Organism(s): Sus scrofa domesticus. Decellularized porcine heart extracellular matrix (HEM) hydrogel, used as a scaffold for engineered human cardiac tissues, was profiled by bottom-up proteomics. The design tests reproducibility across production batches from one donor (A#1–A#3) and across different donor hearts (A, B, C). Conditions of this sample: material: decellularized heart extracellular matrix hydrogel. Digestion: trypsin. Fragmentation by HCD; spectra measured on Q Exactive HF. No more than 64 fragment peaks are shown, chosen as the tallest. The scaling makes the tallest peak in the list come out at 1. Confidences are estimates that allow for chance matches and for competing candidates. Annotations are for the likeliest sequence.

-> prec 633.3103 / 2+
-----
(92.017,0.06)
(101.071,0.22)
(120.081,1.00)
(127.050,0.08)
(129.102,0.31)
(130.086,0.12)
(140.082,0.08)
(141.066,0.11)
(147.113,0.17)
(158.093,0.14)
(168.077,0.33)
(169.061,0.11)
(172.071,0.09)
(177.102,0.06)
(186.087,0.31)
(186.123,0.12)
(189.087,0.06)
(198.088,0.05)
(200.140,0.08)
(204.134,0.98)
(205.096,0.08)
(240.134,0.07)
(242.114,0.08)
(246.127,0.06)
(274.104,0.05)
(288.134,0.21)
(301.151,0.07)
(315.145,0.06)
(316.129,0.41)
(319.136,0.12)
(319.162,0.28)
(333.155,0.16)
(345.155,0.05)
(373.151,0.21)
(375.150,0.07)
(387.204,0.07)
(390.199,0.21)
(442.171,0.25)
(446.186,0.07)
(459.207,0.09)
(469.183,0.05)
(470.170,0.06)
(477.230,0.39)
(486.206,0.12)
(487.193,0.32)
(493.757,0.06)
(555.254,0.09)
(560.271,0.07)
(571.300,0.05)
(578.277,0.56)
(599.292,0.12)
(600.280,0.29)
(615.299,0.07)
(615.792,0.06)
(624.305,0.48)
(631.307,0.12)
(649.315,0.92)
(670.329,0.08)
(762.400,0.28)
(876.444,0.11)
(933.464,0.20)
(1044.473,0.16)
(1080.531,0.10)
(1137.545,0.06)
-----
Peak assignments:
147.113,y1 +K
204.134,y2 +G
319.162,y3 +D
390.199,y4 +A
477.230,y5 +S
578.277,y6 +T
649.315,y7 +A
762.400,y8 +I
876.444,y9 +N
933.464,y10 +G
1080.531,y11 +F
1137.545,y12 +G
186.087,b2 +QG
333.155,b3 +F
129.102,y1-H2O
130.086,y1-NH3
186.123,y2-H2O
301.151,y3-H2O
560.271,y6-H2O
631.307,y7-H2O
168.077,b2-H2O
169.061,b2-NH3
315.145,b3-H2O
316.129,b3-NH3
373.151,b4-NH3
486.206,b5-H2O
487.193,b5-NH3
599.292,b6-H2O
600.280,b6-NH3
670.329,b7-H2O
1044.473,b11-H2O
101.071,a1
158.093,a2
624.305,parent-H2O^2
172.071,internal GN
177.102,internal GF-CO
189.087,internal TS
205.096,internal GF
274.104,internal SAD
375.150,internal TSAD
120.081,imm(F)
Top candidate: QGFGNIATSADGK
How sure: very high
Formula: C53H84N16O20; Theoretical neutral mass: 1264.6048 Da; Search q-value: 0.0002; Observed mass: 1264.606 Da